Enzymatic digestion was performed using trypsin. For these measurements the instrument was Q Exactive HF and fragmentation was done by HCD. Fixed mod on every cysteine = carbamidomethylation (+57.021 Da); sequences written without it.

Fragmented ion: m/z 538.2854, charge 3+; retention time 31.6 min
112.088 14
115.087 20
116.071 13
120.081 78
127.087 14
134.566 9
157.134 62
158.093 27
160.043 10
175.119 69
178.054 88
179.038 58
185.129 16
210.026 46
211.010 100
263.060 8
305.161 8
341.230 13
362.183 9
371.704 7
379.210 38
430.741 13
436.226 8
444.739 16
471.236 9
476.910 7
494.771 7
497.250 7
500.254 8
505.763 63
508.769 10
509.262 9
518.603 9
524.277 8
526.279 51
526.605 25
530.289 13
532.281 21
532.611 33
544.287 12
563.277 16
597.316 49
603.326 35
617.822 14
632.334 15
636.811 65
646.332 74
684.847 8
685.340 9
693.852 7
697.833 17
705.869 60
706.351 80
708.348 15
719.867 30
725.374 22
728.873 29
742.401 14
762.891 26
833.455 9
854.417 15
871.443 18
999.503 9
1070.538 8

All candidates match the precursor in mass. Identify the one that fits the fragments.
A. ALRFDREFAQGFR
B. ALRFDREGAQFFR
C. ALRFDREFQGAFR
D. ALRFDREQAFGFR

D, peptide ALRFDREQAFGFR.

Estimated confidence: very high, 99%
Peak annotations:
  112.088 imm(R-NH3)
  120.081 imm(F)
  157.134 a2
  158.093 y1-NH3
  175.119 y1
  185.129 b2
  305.161 y2-NH3
  341.230 b3
  362.183 y3-NH3
  371.704 b6-NH3++
  379.210 y3
  436.226 b7-NH3++
  444.739 b7++
  476.910 y11+++
  497.250 y8-NH3++
  500.254 b8-NH3++
  505.763 y8++
  508.769 b8++
  526.279 y4
  532.281 prec-H2O+++
  532.611 prec-NH3+++
  544.287 b9++
  563.277 y9++
  597.316 y5
  603.326 b5
  617.822 b10++
  636.811 y10++
  646.332 b11++
  706.351 y11-NH3++
  708.348 y6-NH3
  719.867 b12++
  725.374 y6
  742.401 b6-NH3
  762.891 y12-NH3++
  854.417 y7
  871.443 b7-NH3
  999.503 b8-NH3
  1070.538 b9-NH3